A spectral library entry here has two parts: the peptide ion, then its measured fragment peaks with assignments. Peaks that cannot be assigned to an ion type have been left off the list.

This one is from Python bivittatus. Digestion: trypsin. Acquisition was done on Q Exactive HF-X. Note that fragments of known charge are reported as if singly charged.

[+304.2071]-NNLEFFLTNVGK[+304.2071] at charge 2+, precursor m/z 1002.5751
120.081,36.3 (Imm-F)
305.214,48.4 (intact tag)
419.257,18.7 (b1)
451.320,100.0 (y1)
508.341,61.4 (y2)
533.300,28.7 (b2)
607.409,16.7 (y3)
646.385,23.2 (b3)
775.424,44.1 (b4)
822.499,33.9 (y5)
922.495,55.8 (b5)
935.583,24.4 (y6)
1041.568,23.7 (a6)
1069.563,48.4 (b6)
1082.654,22.0 (y7)
1182.647,21.1 (b7)
1397.736,15.4 (b9)
1496.808,18.9 (b10)
ID confidence: high

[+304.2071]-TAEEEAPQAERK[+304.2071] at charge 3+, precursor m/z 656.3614
112.087,5.5 (Imm-R-NH3)
304.214,3.3 (y2^2)
305.214,5.2 (intact tag)
406.262,3.5 (b1)
451.320,5.8 (y1)
606.342,4.6 (b3)
735.384,4.6 (b4)
864.428,7.8 (b5)
935.465,7.6 (b6)
1015.585,6.1 (y6-NH3)
1032.613,9.9 (y6)
1085.632,2.7 (y7-H2O)
1103.649,11.8 (y7)
1232.690,3.5 (y8)
1361.730,5.0 (y9)
1490.772,3.7 (y10)
1561.812,5.9 (y11)
1967.068,100.0 (parent)
ID confidence: high